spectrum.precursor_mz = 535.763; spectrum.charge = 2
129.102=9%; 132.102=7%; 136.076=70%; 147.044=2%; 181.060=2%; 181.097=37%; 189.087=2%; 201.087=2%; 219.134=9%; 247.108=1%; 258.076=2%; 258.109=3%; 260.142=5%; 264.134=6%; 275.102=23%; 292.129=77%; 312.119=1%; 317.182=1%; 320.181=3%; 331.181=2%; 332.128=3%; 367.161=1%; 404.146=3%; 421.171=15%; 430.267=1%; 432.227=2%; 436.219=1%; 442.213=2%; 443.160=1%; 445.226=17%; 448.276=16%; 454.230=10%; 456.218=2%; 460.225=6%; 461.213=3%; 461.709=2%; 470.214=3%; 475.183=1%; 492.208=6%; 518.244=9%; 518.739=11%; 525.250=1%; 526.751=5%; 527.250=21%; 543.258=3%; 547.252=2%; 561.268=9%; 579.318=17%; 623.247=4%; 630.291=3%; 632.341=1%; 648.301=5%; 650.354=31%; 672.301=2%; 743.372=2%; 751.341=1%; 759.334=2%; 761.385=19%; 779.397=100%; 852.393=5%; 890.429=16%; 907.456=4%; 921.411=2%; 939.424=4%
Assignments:
m/z 132.102: y1
m/z 136.076: imm. Y
m/z 189.087: TS internal
m/z 201.087: EA internal
m/z 219.134: y2
m/z 258.109: QE internal
m/z 260.142: MK internal
m/z 264.134: a2
m/z 275.102: b2-NH3
m/z 292.129: b2
m/z 317.182: KTS internal
m/z 320.181: y3
m/z 331.181: AMK internal
m/z 332.128: EAM internal
m/z 404.146: b3-NH3
m/z 421.171: b3
m/z 430.267: y4-H2O
m/z 432.227: AMKT internal
m/z 445.226: y8-H2O 2+
m/z 448.276: y4
m/z 454.230: y8 2+
m/z 460.225: EAMK internal
m/z 461.213: b8-H2O 2+
m/z 470.214: b8 2+
m/z 475.183: b4-NH3
m/z 492.208: b4
m/z 527.250: p-NH3 2+
m/z 579.318: y5
m/z 623.247: b5
m/z 632.341: y6-H2O
m/z 650.354: y6
m/z 751.341: b6
m/z 761.385: y7-H2O
m/z 779.397: y7
m/z 852.393: b7
m/z 890.429: y8-NH3
m/z 907.456: y8
m/z 921.411: b8-H2O
m/z 939.424: b8
Proposed peptide: YQEAMKTSL (0.99)
Calculated mass: 1069.5114 Da

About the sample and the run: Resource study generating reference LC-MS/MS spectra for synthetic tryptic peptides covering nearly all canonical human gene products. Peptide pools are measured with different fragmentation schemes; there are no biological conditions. Sample conditions: run type: standard. Note that fragmentation was by HCD. The peptides are synthetic standards.